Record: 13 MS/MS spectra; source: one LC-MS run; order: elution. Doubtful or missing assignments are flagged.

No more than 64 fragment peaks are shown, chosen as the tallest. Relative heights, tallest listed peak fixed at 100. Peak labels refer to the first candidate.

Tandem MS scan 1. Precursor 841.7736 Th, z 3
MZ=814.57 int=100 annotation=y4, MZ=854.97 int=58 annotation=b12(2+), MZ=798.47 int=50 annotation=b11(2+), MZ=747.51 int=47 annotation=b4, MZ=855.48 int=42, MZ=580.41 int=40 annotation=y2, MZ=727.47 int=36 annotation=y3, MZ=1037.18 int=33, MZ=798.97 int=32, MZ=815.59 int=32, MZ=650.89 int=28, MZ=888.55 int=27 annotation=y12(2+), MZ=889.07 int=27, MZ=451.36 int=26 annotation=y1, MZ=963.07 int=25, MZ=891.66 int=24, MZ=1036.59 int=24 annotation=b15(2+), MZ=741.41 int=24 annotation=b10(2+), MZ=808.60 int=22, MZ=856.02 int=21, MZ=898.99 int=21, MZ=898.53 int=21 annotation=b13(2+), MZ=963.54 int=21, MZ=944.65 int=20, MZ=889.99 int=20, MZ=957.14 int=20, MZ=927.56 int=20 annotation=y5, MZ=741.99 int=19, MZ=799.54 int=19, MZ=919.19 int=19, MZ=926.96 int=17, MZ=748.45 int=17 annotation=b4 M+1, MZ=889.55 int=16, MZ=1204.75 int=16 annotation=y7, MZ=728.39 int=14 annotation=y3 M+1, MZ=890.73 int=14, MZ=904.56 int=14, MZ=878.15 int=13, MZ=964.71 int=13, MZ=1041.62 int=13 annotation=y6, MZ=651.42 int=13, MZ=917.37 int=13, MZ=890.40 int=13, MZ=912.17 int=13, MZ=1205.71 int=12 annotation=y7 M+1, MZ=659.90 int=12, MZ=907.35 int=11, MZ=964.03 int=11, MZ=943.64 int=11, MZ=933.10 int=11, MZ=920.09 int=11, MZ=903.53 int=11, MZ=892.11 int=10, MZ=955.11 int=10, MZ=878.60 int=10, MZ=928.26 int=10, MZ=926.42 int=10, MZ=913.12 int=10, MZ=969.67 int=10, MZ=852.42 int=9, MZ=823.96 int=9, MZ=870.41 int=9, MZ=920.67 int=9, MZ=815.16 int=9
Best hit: [+304.2071]-YHAAPC[+57.0215]NSIYNISFEK[+304.2071] with an M+1 precursor - 0.90
Monoisotopic mass: 2521.2921 Da
Bonds covered: 8 of 15

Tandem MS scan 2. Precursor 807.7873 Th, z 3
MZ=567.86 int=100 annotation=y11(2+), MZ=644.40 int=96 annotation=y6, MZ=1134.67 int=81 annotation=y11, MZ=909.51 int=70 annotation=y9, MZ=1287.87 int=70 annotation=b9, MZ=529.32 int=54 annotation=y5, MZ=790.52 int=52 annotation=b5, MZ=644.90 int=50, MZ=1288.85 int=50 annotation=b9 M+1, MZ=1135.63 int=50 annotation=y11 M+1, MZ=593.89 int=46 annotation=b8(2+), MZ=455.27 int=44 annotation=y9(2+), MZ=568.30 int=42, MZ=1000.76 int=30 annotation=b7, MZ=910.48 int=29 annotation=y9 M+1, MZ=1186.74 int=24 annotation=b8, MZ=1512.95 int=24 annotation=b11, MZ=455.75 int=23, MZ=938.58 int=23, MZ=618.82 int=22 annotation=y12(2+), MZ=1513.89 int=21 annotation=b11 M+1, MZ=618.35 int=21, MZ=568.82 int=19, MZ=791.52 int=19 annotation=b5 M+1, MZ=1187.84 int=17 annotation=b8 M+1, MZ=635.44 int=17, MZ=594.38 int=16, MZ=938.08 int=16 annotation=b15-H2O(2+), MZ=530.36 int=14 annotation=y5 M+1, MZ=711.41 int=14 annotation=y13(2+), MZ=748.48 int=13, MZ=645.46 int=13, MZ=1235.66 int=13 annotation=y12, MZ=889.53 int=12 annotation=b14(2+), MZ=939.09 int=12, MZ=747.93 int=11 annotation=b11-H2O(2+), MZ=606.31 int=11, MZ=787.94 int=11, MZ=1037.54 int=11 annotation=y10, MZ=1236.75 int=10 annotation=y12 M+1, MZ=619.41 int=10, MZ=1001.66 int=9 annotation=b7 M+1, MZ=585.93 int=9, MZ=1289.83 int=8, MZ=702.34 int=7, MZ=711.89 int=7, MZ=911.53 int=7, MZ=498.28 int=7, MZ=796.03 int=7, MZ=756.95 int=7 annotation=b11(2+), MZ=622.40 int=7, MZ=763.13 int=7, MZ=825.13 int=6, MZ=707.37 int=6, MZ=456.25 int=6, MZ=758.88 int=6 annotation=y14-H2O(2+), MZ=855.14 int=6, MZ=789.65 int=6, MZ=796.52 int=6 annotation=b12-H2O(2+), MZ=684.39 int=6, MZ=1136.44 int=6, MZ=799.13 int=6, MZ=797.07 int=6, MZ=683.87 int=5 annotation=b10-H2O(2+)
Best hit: [+304.2071]-LVTTAPLWTPQPPADPGSLR - 0.90
Monoisotopic mass: 2420.3388 Da
Bonds covered: 8 of 19
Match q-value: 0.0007
Peptide ends: one end was not made by the enzyme

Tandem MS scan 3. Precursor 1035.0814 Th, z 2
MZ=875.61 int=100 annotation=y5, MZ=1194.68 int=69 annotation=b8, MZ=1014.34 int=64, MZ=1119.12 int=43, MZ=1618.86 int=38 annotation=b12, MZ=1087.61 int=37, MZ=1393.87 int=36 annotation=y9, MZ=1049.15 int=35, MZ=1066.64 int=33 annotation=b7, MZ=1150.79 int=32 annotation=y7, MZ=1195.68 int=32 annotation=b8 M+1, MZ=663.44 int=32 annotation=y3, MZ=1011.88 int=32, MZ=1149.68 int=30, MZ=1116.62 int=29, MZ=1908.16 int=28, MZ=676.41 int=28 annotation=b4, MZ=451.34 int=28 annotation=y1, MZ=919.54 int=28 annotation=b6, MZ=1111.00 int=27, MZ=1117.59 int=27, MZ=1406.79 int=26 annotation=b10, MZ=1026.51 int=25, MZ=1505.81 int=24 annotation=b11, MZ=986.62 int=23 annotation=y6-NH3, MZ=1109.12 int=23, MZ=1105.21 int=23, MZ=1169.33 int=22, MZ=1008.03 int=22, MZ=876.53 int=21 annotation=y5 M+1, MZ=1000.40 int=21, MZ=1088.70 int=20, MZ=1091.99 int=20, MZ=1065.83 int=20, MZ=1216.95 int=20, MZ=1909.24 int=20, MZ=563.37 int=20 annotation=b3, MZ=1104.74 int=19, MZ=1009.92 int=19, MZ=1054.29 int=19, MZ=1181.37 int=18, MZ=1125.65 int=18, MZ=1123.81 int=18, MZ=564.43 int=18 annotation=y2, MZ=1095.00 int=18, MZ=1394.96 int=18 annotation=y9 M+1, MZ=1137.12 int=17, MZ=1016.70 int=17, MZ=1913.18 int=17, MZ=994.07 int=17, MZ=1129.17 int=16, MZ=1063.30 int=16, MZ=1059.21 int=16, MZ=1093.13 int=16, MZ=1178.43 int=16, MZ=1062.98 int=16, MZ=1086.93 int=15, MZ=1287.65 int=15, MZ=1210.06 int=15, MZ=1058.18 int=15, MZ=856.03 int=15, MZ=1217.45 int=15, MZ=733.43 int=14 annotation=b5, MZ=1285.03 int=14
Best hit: [+304.2071]-NSGIGWFQPDVLK[+304.2071] - 0.99
Monoisotopic mass: 2068.1603 Da
Bonds covered: 9 of 12
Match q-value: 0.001
Peptide ends: one end was not made by the enzyme

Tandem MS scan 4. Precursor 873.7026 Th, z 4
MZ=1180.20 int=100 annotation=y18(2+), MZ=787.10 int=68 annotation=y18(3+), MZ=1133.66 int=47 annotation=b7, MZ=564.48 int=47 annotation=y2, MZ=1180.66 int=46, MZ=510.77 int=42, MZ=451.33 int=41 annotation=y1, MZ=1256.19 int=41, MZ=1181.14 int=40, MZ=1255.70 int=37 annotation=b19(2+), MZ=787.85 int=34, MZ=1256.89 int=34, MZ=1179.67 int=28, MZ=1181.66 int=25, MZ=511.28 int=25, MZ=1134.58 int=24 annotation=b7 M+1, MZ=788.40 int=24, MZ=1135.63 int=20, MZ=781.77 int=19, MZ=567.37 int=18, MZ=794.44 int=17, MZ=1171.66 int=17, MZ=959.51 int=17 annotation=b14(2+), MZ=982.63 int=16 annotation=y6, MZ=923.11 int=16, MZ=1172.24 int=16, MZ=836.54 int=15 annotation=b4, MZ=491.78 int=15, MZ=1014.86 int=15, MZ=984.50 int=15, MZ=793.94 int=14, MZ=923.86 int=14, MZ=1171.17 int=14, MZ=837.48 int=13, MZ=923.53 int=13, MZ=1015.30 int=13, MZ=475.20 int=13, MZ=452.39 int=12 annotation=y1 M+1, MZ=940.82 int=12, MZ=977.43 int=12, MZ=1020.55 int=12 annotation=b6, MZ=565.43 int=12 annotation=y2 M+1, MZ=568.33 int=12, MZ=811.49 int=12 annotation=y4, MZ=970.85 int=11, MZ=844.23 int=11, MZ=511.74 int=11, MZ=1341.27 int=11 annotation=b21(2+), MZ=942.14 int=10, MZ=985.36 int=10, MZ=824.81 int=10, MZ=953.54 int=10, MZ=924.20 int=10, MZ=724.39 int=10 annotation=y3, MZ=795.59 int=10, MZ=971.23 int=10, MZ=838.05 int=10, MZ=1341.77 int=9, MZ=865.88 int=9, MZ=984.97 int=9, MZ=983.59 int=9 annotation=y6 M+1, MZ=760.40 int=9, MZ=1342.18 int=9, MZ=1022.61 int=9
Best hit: [+304.2071]-NQEC[+57.0215]IALPEN[+0.9840]IC[+57.0215]GIGWHLVGNSC[+57.0215]LK[+304.2071] - 0.55; alternatively something unlisted - 0.45

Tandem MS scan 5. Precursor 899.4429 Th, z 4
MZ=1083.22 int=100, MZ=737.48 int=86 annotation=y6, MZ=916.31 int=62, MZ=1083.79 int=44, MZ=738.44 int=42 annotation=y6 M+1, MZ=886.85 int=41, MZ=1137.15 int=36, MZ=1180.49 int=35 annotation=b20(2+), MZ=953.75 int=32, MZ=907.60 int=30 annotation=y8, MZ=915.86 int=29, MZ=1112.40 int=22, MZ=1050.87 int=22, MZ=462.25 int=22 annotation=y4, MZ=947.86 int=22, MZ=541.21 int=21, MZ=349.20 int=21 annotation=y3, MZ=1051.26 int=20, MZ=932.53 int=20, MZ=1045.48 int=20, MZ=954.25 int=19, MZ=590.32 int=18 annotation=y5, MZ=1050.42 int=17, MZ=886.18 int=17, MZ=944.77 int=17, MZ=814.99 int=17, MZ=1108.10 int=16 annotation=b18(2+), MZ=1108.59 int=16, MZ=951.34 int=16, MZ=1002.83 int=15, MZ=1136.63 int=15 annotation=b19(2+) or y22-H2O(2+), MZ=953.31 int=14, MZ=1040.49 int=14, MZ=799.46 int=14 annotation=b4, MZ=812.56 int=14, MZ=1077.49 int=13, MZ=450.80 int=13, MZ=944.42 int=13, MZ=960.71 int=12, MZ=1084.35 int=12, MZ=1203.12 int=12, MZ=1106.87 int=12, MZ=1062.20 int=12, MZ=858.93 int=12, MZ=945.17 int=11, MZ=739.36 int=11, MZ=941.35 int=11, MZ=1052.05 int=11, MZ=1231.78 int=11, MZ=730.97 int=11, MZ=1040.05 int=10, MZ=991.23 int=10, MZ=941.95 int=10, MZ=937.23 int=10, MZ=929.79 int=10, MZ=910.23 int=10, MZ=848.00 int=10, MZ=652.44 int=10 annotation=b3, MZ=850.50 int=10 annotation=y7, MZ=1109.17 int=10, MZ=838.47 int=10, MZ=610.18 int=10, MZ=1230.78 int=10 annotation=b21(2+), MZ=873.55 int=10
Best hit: [+304.2071]-LAYFTSGFNTAAVDHEADGSTNNGIFQISSR - 0.90
Monoisotopic mass: 3593.7347 Da
Bonds covered: 11 of 30
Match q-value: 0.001
Peptide ends: one end was not made by the enzyme

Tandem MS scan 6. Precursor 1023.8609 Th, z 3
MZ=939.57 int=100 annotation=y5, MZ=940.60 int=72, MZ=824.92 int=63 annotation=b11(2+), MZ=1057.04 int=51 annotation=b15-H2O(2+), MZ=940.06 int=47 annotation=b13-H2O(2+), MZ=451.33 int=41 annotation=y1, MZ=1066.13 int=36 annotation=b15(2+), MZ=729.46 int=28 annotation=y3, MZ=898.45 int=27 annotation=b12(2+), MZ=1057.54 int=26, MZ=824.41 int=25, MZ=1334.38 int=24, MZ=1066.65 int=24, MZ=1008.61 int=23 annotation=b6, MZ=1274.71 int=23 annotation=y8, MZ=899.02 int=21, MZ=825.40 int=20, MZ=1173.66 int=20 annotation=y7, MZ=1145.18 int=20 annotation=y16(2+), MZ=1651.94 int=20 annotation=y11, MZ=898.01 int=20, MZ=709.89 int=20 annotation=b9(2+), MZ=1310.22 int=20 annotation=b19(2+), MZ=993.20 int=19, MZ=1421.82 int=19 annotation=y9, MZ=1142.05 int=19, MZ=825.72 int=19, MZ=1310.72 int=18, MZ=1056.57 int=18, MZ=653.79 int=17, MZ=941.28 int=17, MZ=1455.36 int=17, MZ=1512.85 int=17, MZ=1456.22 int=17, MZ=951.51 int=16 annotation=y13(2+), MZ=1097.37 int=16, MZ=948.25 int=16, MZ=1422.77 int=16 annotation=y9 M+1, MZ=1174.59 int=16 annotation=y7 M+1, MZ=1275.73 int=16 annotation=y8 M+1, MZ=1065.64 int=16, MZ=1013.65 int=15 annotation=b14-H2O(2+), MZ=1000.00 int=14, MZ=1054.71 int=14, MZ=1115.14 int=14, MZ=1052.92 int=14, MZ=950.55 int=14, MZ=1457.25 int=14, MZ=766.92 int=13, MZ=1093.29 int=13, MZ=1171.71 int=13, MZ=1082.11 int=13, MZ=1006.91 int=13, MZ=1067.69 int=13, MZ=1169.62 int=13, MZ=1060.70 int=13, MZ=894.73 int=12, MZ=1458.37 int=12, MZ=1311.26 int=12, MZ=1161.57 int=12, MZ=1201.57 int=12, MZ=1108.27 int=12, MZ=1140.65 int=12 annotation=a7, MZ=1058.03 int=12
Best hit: [+304.2071]-IEAYNIC[+57.0215]HLN[+0.9840]DFTFSPIYDK[+304.2071] - 0.50; alternatively [+304.2071]-IEAYN[+0.9840]IC[+57.0215]HLNDFTFSPIYDK[+304.2071] - 0.20; alternatively [+304.2071]-IEAYNIC[+57.0215]HLNDFTFSPIYDK[+304.2071] with an M+1 precursor - 0.05; alternatively something unlisted - 0.25

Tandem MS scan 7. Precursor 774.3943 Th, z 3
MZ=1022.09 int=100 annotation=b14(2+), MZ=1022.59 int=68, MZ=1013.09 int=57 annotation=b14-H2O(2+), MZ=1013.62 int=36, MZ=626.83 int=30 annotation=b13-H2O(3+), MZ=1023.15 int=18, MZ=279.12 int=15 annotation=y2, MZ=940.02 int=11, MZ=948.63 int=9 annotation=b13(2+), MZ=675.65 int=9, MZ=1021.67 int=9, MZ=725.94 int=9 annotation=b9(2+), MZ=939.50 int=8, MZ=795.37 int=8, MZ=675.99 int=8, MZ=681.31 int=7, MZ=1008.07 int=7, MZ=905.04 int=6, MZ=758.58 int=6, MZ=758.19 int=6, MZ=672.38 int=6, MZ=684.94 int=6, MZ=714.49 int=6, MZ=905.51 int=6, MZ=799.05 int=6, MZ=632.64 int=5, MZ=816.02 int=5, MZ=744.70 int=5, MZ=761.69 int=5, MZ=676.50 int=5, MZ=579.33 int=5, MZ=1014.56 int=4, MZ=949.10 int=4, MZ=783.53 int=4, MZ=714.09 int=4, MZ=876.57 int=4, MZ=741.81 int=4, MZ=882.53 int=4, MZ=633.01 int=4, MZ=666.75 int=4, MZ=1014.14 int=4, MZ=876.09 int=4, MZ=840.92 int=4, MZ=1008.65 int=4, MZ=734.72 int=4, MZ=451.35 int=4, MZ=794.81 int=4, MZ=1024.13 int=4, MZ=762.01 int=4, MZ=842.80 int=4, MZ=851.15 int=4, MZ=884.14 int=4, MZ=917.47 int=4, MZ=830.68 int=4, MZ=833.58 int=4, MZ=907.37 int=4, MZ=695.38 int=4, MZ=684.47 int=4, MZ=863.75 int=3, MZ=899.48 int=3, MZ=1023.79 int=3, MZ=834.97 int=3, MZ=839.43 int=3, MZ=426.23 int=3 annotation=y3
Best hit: [+304.2071]-FNVLHWHIVDDQSFPY - 0.65; alternatively something unlisted - 0.35

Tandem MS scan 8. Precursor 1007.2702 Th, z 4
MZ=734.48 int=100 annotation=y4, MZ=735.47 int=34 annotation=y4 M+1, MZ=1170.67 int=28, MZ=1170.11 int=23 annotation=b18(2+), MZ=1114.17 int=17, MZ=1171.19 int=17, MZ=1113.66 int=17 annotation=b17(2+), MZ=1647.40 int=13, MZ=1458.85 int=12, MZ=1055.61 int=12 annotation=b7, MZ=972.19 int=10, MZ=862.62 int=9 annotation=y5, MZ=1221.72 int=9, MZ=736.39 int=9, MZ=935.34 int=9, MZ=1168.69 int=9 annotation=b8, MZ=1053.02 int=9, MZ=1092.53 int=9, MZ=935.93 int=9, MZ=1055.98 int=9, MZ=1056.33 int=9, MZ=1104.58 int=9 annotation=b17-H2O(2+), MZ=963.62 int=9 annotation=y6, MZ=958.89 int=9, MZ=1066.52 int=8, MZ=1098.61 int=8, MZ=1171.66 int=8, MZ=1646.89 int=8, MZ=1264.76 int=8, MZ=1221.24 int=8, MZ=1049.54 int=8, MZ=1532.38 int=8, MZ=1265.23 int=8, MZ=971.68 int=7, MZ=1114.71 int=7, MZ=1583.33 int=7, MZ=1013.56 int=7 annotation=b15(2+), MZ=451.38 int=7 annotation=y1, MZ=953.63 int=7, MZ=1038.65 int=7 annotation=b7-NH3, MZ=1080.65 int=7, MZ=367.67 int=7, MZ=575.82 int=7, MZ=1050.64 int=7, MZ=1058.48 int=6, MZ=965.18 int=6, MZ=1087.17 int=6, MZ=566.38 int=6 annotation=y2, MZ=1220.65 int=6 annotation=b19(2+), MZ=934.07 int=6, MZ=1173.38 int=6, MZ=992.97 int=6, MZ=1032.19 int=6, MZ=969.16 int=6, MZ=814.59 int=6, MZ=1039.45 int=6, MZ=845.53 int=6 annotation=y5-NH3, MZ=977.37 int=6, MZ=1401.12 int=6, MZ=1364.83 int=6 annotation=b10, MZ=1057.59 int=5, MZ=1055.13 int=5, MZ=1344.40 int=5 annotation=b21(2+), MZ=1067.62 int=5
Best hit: [+304.2071]-QYVEGSSIPVPTHYYSIITSC[+57.0215]LDFTQPADK[+304.2071] with an M+1 precursor - 0.65; alternatively [+304.2071]-Q[+0.9840]YVEGSSIPVPTHYYSIITSC[+57.0215]LDFTQPADK[+304.2071] - 0.30

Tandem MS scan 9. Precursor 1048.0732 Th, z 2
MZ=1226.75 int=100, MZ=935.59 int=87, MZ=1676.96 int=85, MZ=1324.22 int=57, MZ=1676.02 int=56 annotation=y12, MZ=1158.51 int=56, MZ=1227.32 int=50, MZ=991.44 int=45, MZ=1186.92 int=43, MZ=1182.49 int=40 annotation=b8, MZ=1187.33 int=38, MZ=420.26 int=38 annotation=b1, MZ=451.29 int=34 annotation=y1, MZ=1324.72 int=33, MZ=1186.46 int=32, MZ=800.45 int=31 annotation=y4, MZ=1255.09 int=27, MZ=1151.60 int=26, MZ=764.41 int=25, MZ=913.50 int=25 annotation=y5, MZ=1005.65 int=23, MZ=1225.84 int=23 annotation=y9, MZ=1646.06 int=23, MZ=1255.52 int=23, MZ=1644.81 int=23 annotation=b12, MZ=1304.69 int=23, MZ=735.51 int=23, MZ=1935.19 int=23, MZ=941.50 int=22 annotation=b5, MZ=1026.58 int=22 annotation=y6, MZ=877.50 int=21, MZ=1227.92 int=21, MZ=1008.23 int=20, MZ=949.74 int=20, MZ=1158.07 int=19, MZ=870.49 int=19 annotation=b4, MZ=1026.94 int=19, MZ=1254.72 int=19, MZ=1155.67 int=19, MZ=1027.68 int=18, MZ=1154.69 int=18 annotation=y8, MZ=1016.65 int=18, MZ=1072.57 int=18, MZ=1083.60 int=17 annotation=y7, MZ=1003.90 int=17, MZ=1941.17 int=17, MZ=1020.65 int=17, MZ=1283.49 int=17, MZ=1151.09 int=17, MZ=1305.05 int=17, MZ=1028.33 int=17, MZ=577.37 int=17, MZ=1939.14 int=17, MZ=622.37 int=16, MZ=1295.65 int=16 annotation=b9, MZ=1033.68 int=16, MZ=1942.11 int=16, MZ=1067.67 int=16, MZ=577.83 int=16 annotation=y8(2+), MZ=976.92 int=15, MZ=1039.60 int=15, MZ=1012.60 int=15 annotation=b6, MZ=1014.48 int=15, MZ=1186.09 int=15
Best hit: [+304.2071]-N[+0.9840]TWYAAGILSFDK[+304.2071] - 0.98
Monoisotopic mass: 2094.1283 Da
Bonds covered: 8 of 12
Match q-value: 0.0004

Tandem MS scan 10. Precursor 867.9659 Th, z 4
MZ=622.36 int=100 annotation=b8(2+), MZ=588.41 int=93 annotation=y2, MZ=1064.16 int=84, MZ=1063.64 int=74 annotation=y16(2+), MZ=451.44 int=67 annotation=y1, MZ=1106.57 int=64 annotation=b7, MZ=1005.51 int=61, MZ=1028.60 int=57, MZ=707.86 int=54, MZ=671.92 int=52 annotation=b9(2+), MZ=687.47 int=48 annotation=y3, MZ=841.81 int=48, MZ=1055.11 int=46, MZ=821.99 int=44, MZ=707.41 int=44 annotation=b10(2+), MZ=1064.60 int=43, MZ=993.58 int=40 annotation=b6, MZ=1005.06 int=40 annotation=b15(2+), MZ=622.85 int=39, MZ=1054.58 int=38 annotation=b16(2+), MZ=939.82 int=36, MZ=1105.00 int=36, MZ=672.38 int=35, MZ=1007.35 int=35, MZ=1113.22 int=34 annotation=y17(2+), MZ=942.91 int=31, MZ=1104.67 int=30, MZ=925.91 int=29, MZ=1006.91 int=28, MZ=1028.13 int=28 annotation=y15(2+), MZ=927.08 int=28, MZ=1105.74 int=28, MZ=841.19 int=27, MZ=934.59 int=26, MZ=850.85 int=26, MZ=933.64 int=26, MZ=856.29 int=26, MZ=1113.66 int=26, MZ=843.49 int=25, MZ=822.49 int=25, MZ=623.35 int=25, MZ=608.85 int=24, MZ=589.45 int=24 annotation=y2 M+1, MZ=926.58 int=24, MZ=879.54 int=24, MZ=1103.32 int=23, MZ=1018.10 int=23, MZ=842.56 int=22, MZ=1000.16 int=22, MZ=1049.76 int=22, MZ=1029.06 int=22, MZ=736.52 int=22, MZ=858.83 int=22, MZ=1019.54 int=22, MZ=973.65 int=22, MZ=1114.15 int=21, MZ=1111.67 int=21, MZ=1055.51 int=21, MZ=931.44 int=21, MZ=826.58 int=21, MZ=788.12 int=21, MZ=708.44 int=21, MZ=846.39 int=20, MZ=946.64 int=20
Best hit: [+304.2071]-ISQAC[+57.0215]ELHVAGFDFEVLNEGFLVHK[+304.2071] with an M+1 precursor - 0.45; alternatively something unlisted - 0.55

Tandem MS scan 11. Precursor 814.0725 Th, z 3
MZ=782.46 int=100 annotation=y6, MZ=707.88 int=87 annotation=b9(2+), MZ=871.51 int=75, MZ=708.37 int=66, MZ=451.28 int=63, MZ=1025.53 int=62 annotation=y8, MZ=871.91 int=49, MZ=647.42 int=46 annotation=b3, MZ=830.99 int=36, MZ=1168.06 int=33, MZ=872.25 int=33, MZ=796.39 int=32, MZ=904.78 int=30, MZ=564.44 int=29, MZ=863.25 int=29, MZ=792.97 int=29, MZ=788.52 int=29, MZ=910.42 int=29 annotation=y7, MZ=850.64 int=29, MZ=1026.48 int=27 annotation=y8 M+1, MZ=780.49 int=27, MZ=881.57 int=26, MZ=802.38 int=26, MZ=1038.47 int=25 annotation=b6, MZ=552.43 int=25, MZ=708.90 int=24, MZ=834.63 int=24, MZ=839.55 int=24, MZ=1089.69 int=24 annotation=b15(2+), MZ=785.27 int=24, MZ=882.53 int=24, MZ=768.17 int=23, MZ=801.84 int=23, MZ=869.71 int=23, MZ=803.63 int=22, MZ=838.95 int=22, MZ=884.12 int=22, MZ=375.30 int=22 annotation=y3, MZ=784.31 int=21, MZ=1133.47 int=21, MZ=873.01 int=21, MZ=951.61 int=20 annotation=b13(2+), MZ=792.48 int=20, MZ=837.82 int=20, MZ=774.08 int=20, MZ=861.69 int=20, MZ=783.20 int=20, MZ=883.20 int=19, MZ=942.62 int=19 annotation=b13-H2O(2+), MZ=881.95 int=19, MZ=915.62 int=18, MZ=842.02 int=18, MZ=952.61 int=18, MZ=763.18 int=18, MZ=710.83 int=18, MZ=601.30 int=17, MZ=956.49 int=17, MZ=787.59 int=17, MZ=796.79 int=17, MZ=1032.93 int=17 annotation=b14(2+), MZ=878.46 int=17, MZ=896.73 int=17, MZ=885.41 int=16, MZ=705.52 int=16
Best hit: [+304.2071]-WGVFDEYNVDQPFYISR with an M+1 precursor - 0.90
Monoisotopic mass: 2438.1868 Da
Bonds covered: 8 of 16
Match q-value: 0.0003

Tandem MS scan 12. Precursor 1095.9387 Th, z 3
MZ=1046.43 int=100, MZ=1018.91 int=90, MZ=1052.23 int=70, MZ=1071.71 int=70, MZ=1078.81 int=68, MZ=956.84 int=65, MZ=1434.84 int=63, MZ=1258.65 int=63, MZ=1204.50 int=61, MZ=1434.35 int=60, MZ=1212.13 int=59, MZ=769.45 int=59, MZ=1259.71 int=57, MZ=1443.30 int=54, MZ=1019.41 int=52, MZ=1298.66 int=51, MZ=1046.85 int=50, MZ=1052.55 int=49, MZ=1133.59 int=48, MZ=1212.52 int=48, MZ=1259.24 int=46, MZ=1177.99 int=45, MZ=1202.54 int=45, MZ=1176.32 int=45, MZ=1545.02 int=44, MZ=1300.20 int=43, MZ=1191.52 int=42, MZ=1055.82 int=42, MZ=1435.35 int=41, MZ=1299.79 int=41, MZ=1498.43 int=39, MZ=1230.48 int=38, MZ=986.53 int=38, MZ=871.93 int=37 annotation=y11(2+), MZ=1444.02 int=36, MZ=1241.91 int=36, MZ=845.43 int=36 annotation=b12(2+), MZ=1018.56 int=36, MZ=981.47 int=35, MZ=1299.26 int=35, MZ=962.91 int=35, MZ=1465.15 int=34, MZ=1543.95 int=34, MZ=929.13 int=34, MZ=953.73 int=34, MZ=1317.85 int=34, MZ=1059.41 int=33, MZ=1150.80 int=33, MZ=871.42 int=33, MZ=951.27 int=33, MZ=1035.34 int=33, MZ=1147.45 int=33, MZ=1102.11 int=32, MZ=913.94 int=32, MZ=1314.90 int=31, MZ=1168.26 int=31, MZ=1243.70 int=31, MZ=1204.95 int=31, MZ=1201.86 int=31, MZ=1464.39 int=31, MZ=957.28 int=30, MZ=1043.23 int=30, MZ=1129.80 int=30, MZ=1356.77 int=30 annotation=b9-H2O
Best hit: [+304.2071]-TILQC[+57.0215]ALNRPAFFAERLYYAMK[+304.2071] with an M+1 precursor - 0.60; alternatively something unlisted - 0.40

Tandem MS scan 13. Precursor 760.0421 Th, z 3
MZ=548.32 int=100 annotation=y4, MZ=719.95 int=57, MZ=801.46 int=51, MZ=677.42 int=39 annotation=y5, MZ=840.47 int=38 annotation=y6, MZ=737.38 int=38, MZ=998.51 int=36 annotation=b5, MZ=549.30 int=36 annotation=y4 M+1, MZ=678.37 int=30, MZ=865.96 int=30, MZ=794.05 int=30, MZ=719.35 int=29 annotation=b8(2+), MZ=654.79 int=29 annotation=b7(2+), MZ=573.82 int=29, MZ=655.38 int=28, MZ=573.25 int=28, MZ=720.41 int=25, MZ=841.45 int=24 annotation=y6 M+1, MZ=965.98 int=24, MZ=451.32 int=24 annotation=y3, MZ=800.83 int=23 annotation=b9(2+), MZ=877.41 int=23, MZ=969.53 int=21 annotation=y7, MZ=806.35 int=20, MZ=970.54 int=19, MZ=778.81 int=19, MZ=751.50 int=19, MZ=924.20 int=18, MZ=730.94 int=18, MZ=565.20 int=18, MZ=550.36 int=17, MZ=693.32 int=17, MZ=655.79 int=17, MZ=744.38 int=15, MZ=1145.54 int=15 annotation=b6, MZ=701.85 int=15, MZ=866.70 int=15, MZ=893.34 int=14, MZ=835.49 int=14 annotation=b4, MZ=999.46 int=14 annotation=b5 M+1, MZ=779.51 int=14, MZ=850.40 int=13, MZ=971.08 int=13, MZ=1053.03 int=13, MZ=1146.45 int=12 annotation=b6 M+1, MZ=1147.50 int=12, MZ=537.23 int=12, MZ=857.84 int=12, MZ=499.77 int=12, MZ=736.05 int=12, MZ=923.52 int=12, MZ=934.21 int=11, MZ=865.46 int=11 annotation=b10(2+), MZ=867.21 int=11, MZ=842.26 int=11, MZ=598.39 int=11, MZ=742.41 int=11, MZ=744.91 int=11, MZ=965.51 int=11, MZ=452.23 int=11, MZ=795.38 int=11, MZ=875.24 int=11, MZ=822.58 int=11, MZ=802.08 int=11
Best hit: [+304.2071]-VNWMYFYEYEPIYR with an M+1 precursor - 0.99
Monoisotopic mass: 2276.0937 Da
Bonds covered: 8 of 13
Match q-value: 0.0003

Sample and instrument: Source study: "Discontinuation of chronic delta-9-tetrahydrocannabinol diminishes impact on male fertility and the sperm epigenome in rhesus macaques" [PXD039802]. Taxon: Macaca mulatta. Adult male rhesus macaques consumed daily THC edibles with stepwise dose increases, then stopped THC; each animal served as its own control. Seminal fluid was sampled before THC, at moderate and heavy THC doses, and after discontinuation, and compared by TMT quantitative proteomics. Conditions of this sample: run type: fraction series; material: seminal fluid; mixed conditions: pre-THC, moderate THC, heavy THC and post-discontinuation samples plus pooled reference. Protease: trypsin. The experiment used Orbitrap Fusion as its mass spectrometer. Low-resolution MS/MS; allow 0.5 m/z on fragment masses.